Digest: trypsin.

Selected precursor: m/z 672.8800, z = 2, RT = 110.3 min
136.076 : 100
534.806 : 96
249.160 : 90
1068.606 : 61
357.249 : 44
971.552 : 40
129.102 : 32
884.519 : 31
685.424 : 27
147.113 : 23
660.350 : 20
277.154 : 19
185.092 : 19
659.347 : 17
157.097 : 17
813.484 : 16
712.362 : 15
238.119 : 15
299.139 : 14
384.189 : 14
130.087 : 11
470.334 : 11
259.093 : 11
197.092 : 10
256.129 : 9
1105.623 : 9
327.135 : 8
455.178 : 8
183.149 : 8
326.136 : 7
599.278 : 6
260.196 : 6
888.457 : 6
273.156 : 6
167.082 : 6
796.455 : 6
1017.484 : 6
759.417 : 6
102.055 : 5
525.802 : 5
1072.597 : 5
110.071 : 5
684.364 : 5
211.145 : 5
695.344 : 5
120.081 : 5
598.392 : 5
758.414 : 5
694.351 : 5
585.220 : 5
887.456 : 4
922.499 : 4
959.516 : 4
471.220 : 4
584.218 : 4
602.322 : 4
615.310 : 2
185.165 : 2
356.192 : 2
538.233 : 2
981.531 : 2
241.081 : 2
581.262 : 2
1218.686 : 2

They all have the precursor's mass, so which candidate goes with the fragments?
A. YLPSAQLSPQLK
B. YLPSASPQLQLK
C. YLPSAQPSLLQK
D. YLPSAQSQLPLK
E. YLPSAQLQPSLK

YLPSAQSQLPLK, labeled D. Matched b and y fragment ions: 9 for A, 8 for B, 8 for C, 12 for D and 9 for E.

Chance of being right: 0.99
Matched peaks:
| m/z | ion |
|---|---|
| 136.076 | imm Y |
| 534.806 | y10++ |
| 249.160 | a2 |
| 1068.606 | y10 |
| 357.249 | y3 |
| 971.552 | y9 |
| 129.102 | y1-H2O |
| 884.519 | y8 |
| 685.424 | y6 |
| 147.113 | y1 |
| 277.154 | b2 |
| 185.092 | internal-PS |
| 157.097 | internal-PS-CO |
| 813.484 | y7 |
| 238.119 | internal-PSA-H2O |
| 384.189 | internal-PSAQ |
| 130.087 | y1-NH3 |
| 470.334 | y4 |
| 256.129 | internal-PSA |
| 183.149 | internal-LP-CO |
| 599.278 | internal-PSAQSQ |
| 260.196 | y2 |
| 167.082 | internal-PS-H2O |
| 796.455 | y7-NH3 |
| 525.802 | y10-H2O++ |
| 211.145 | internal-LP |
| 598.392 | y5 |
| 471.220 | internal-PSAQS |